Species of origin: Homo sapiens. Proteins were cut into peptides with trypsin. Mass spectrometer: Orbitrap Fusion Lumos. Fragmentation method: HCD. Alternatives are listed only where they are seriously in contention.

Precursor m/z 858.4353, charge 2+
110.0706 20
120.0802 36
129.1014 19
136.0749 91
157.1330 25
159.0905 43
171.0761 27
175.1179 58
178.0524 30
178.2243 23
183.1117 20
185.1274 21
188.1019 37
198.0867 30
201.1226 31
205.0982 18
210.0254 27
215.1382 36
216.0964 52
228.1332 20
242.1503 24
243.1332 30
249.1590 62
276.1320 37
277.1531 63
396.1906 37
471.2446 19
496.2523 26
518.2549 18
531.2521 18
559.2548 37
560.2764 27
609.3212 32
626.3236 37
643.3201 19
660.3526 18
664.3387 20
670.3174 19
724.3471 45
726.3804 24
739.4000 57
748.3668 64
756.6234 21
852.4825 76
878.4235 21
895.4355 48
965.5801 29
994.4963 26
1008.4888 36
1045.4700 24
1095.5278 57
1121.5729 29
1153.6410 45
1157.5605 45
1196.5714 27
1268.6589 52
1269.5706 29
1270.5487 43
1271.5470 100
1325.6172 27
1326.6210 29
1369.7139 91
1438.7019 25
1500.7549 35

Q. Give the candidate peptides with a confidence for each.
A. NTMTDSTILLEDVQK[Label:13C(6)15N(2)] - very high

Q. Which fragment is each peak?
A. {"626.3236": "y5", "739.4000": "y6", "852.4825": "y7", "1153.6410": "y10", "1268.6589": "y11", "1369.7139": "y12", "1500.7549": "y13", "216.0964": "b2", "198.0867": "b2-18", "188.1019": "a2"}

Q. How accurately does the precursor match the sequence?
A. The expected m/z is 858.4342, making the error +1.3 ppm.

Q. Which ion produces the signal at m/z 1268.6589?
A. m/z 1268.6589, ion y11, the last 11 residues (DSTILLEDVQK), charge 1+.

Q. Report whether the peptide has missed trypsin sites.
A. No site was missed.